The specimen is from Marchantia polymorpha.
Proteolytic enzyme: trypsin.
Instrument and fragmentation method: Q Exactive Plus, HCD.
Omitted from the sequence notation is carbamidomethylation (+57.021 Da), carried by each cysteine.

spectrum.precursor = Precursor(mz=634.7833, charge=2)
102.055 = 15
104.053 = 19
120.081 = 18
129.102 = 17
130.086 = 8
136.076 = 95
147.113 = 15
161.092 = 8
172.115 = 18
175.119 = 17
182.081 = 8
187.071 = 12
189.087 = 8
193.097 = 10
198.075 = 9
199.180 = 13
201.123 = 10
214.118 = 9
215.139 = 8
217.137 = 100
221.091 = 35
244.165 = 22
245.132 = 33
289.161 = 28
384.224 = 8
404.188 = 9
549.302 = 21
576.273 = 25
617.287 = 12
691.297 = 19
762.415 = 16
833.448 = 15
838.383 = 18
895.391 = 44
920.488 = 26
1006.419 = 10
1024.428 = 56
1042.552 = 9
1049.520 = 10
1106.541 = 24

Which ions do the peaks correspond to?
175.119 = y1; 289.161 = y2; 404.188 = y3; 576.273 = y5; 691.297 = y6; 895.391 = y8; 1024.428 = y9; 245.132 = b2; 1006.419 = y9-18; 217.137 = a2; 187.071 = int. EG; 102.055 = imm E; 104.053 = imm M; 120.081 = imm F

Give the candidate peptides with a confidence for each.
{"MLEGFDTADNR": 0.99}

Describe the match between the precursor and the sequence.
From the calculated m/z, 634.7824, an error of +1.4 ppm follows.